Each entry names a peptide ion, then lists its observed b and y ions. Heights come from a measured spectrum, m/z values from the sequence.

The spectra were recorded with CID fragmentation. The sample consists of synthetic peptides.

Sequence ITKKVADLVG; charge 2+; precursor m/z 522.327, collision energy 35
175.108 6 y2
215.139 19 b2
285.702 1 b5++
288.192 4 y3
343.234 2 b3
378.734 3 b7++
403.219 2 y4
415.261 10 y8++
435.276 16 b8++
465.785 17 y9++
471.329 73 b4
474.256 2 y5
484.811 100 b9++
570.397 11 b5
641.434 16 b6
701.419 8 y7
756.461 19 b7
829.514 12 y8
869.545 21 b8
930.562 2 y9

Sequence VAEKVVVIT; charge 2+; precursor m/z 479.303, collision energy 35
171.113 5 b2
233.150 26 y2
300.155 2 b3
332.218 14 y3
363.231 6 b7++
419.773 100 b8++
428.250 3 b4
429.768 3 y8++
431.286 4 y4
527.319 5 b5
530.355 1 y5
626.387 35 b6
658.450 5 y6
725.456 85 b7
787.492 16 y7
838.540 94 b8
858.529 2 y8

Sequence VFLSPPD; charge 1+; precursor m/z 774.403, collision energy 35
231.098 8 y2
328.150 100 y3
415.182 17 y4
447.260 1 b4
528.266 2 y5
544.313 8 b5
641.366 1 b6